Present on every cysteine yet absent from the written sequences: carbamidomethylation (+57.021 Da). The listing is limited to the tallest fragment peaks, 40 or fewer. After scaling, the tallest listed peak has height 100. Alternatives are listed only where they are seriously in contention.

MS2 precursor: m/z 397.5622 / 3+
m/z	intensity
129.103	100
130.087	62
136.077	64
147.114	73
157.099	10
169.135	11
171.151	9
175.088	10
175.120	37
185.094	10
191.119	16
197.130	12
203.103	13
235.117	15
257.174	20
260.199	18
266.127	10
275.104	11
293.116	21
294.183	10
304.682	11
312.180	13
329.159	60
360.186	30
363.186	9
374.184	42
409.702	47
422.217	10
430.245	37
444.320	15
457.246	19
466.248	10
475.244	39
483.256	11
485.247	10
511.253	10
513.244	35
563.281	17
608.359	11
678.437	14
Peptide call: GRDPSPHALLK
Probability: 0.99
Modified residues: none | Molecular formula: C52H87N17O15 | Calculated mass: 1189.6568 Da | Matched intensity: 51% | Backbone bonds with an ion: 6 of 10 | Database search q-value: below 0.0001 | Source protein: Peptidase M3A/M3B catalytic domain-containing protein (A0A8R1WQU7) | Species: Bombyx mori | Measured neutral mass: 1189.665 Da | Order not shown by the fragments: G1-D3, P4-S5, P6-H7
Peak assignments:
129.103	100	y(1)-18
130.087	62	y(1)-17
136.077	64	?
147.114	73	y(1)
157.099	10	?
169.135	11	?
171.151	9	?
175.088	10	?
175.120	37	?
185.094	10	?
191.119	16	?
197.130	12	?
203.103	13	?
235.117	15	?
257.174	20	?
260.199	18	y(2)
266.127	10	?
275.104	11	?
293.116	21	?
294.183	10	?
304.682	11	?
312.180	13	?
329.159	60	b(3)
360.186	30	?
363.186	9	?
374.184	42	b(7)^2
409.702	47	b(8)^2
422.217	10	?
430.245	37	?
444.320	15	y(4)
457.246	19	b(9)-18^2
466.248	10	b(9)^2
475.244	39	?
483.256	11	?
485.247	10	a(5)
511.253	10	?
513.244	35	b(5)
563.281	17	?
608.359	11	?
678.437	14	y(6)

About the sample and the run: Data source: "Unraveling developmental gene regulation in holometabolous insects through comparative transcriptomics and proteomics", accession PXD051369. The sample was taken from Bombyx mori. Experimental condition: material: whole animal; time: egg, freshly laid (white); stage: egg. Proteolysis: trypsin. Mass spectrometer Orbitrap Exploris 480, fragmentation HCD.